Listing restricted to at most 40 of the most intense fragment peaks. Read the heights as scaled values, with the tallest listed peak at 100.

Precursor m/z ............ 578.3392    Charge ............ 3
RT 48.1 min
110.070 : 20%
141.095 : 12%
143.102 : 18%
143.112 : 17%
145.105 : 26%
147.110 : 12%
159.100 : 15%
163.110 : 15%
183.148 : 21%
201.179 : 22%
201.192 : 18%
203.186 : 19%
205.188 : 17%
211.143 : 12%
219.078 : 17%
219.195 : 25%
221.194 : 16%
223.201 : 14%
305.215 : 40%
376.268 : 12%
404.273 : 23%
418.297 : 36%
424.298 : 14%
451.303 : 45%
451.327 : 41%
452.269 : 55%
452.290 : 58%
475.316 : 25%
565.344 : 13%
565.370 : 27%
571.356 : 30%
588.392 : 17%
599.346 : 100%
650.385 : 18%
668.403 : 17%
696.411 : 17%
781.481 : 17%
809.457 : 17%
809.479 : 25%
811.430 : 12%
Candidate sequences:
- (itraq8)-FFPLIDMNK(itraq8) - 0.99
Calculated monoisotopic mass: 1731.9843 Da
From protein: Replication protein A subunit (RPA1, A0ABI8AJ31)
Position in protein: 246-254
Organism: Felis catus
Order not fixed by the main ion series: D6-M7
Identified fragments: 305.22 [intact tag], 424.30 [a1], 451.33 [y1], 452.29 [b1], 565.37 [y2], 571.36 [a2], 599.35 [b2], 668.40 [a3], 696.41 [b3], 809.48 [b4], 811.43 [y4]

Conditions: The sample originates from Felis catus. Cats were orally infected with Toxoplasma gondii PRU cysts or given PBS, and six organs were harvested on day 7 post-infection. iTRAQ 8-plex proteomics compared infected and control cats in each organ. Protease: trypsin. MS instrument: TripleTOF 5600.